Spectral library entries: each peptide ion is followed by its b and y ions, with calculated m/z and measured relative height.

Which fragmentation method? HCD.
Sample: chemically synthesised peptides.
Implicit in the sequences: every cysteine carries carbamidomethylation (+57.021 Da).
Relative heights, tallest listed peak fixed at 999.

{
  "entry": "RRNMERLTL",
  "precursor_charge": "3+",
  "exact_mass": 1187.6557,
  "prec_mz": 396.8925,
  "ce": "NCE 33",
  "mz_values": [132.102,157.108,214.130,233.150,279.650,344.171,502.335,631.377,687.336,762.418,876.461],
  "intensity_values": [999,455,308,361,251,597,276,380,129,263,302],
  "label": ["y(1)","b(2)++","b(3)++","y(2)","b(4)++","b(5)++","y(4)","y(5)","b(5)","y(6)","y(7)"]
}

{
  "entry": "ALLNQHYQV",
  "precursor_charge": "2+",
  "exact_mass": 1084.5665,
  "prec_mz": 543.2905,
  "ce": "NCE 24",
  "mz_values": [118.086,185.128,246.145,298.213,451.230,484.751,507.772,546.267,674.326,788.369,840.436,968.495],
  "intensity_values": [102,999,59,145,370,276,135,96,96,493,87,96],
  "label": ["y(1)","b(2)","y(2)","b(3)","y(7)++","b(8)++","y(8)++","y(4)","y(5)","y(6)","b(7)","b(8)"]
}

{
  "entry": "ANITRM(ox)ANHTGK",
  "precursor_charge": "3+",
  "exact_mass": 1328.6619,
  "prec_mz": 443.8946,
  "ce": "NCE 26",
  "mz_values": [147.113,186.087,204.134,221.624,299.171,305.182,314.164,352.181,442.241,465.732,513.251,516.256,556.284,556.320,572.798,627.321,629.820,703.356],
  "intensity_values": [56,451,64,19,30,105,13,12,47,78,15,705,44,14,999,14,535,17],
  "label": ["y(1)","b(2)","y(2)","y(4)++","b(3)","y(3)","y(6)++","b(6)++","y(4)","y(8)++","b(9)++","y(9)++","y(5)","b(5)","y(10)++","y(6)","y(11)++","b(6)"]
}

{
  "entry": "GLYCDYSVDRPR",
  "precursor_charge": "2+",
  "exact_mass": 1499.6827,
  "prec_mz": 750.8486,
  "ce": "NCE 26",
  "mz_values": [272.172,334.176,428.273,446.735,584.264,609.234,665.796,722.338,892.464,958.398,1073.424,1229.526],
  "intensity_values": [225,108,928,999,177,143,160,112,265,130,249,149],
  "label": ["y(2)","b(3)","y(3)","y(7)++","y(9)++","b(5)","y(10)++","y(11)++","y(7)","b(8)","b(9)","b(10)"]
}

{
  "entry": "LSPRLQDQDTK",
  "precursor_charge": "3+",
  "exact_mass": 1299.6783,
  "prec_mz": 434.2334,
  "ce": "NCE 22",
  "mz_values": [147.113,201.123,248.160,491.246,502.262,527.270,550.788,594.304,606.273,695.420],
  "intensity_values": [7,144,83,20,6,12,999,246,5,2],
  "label": ["y(1)","b(2)","y(2)","y(4)","y(8)++","b(9)++","y(9)++","y(10)++","y(5)","b(6)"]
}

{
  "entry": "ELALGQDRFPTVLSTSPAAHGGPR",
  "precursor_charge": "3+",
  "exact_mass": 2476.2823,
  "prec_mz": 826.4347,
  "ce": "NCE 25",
  "mz_values": [175.119,243.134,262.140,314.171,329.193,381.704,386.215,425.220,427.255,475.744,484.277,519.260,523.274,564.296,575.802,594.311,612.335,614.820,625.336,664.354,665.348,720.896,724.386,727.362,762.401,764.412,797.920,849.433,858.452,875.971,883.463,933.484,950.480,997.514,1026.025,1030.532,1037.512,1046.545,1082.567,1118.085,1150.596,1228.632,1327.700,1440.785,1628.864,1715.896],
  "intensity_values": [13,128,16,191,17,324,75,182,56,93,25,127,71,11,136,63,17,145,34,285,79,185,40,16,999,116,34,469,53,33,29,44,238,53,257,77,354,34,102,97,123,57,94,50,25,28],
  "label": ["y(1)","b(2)","y(5)++","b(3)","y(3)","y(8)++","y(4)","y(9)++","b(4)","y(10)++","b(5)","y(11)++","y(5)","b(10)++","y(12)++","y(6)","b(6)","b(11)++","y(13)++","b(12)++","y(7)","b(13)++","y(15)++","b(7)","y(8)","b(14)++","y(16)++","y(9)","b(16)++","y(17)++","b(8)","y(18)++","y(10)","y(19)++","y(20)++","b(9)","y(11)","b(20)++","y(21)++","y(22)++","y(12)","b(11)","b(12)","b(13)","b(15)","b(16)"]
}

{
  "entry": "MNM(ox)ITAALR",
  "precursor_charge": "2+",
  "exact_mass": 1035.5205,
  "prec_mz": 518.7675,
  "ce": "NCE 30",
  "mz_values": [175.119,246.091,288.203,359.240,393.126,396.226,430.277,453.247,506.210,531.325,644.409,791.444,905.487],
  "intensity_values": [90,266,62,96,289,105,251,190,38,999,650,372,131],
  "label": ["y(1)","b(2)","y(2)","y(3)","b(3)","y(7)++","y(4)","y(8)++","b(4)","y(5)","y(6)","y(7)","y(8)"]
}

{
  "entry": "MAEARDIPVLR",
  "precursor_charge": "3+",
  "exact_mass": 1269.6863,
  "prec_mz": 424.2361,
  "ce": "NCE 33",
  "mz_values": [175.119,203.085,242.666,288.203,337.650,387.271,434.772,470.290,484.324,534.812,570.330,597.408,674.293,712.435,787.377],
  "intensity_values": [213,54,62,53,10,65,15,443,321,351,999,93,97,67,19],
  "label": ["y(1)","b(2)","y(4)++","y(2)","b(6)++","y(3)","y(7)++","y(8)++","y(4)","y(9)++","y(10)++","y(5)","b(6)","y(6)","b(7)"]
}

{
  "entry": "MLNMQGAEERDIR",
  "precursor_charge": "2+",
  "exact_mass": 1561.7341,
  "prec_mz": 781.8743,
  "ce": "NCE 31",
  "mz_values": [175.119,245.132,288.203,359.175,403.230,473.241,490.215,537.270,559.331,602.791,618.274,659.812,688.374,716.354,945.475,1073.533,1160.519,1204.574,1275.546,1318.617,1388.630],
  "intensity_values": [116,32,999,91,19,7,17,7,35,14,15,23,33,10,10,14,9,22,699,8,37],
  "label": ["y(1)","b(2)","y(2)","b(3)","y(3)","y(8)++","b(4)","y(9)++","y(4)","y(10)++","b(5)","y(11)++","y(5)","y(12)++","y(8)","y(9)","b(10)","y(10)","b(11)","y(11)","b(12)"]
}

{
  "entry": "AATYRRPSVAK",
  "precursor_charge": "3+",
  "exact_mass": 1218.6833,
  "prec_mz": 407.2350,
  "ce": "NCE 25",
  "mz_values": [143.081,147.113,218.150,360.201,452.243,488.788,501.778,537.296,539.312,574.830,719.395],
  "intensity_values": [45,145,35,57,39,46,202,999,38,75,20],
  "label": ["b(2)","y(1)","y(2)","b(6)++","b(8)++","y(8)++","b(9)++","b(10)++","y(9)++","y(10)++","b(6)"]
}